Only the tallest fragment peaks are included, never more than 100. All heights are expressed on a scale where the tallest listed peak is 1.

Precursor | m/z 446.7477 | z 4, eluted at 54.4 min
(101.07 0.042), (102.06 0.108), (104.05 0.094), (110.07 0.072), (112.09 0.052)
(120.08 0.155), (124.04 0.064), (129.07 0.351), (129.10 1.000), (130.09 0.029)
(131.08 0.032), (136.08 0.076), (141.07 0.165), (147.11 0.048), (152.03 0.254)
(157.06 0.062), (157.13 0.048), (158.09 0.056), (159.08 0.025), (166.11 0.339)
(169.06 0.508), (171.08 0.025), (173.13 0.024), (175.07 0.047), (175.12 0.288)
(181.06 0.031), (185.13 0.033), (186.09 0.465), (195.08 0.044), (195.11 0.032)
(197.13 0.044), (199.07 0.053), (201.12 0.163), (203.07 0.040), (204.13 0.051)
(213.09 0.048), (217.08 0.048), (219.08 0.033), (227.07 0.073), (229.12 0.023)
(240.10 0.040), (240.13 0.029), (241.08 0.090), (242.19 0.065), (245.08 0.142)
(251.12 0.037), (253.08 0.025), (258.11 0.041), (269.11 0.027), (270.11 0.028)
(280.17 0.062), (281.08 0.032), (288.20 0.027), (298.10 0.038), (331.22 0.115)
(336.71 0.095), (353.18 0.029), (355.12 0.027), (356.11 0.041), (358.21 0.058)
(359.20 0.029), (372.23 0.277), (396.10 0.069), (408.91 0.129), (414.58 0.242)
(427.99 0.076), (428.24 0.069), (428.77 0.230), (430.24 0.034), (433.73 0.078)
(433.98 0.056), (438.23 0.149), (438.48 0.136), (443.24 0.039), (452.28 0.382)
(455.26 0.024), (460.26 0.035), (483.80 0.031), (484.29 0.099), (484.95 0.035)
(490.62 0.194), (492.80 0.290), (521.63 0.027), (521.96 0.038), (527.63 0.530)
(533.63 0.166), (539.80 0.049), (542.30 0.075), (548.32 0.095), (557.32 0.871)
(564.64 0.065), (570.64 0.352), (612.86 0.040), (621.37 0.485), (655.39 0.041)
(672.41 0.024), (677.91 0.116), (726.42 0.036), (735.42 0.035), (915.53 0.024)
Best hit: GQEDLKEQLAIVERR - 0.99
Molecular formula: C75H130N24O26
Error: +1.6 ppm
Explained intensity: 56%
Bond coverage: 13 of 14
Observed mass: 1782.962 Da
Order not fixed by the main ion series: G1-Q2
Annotated peaks: y9^2 (557.32), b2-17 (169.06), y10^2 (621.37), b2 (186.09), y11^3 (452.28), y2^2 (166.11), y8^2 (492.80), y1 (175.12), y6^2 (372.23), y10^3 (414.58), y7^2 (428.77), y12^3 (490.62), y13^3 (533.63), int(DL-28) (201.12), int(ED) (245.08), y11^2 (677.91), y2 (331.22), imm E (102.06), y8-17^2 (484.29), y5^2 (336.71), y9-18^2 (548.32), y4-17 (542.30), int(ED-18) (227.07), int(LK) (242.19), y4^2 (280.17), a2 (158.09), imm R-17 (112.09), int(LA-28) (157.13), int(ED-28) (217.08), imm Q (101.07), y5-17 (655.39), int(QE) (258.11), y10-17^2 (612.86), int(QE-18) (240.10), y3-17 (443.24), b3-17 (298.10), y6-17 (726.42), y12^2 (735.42), y3 (460.26), int(LA) (185.13), y8-18^2 (483.80), y5 (672.41), int(DL) (229.12)

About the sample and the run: The sample was obtained from Homo sapiens. The protease used was trypsin. The peptide ions were fragmented by HCD.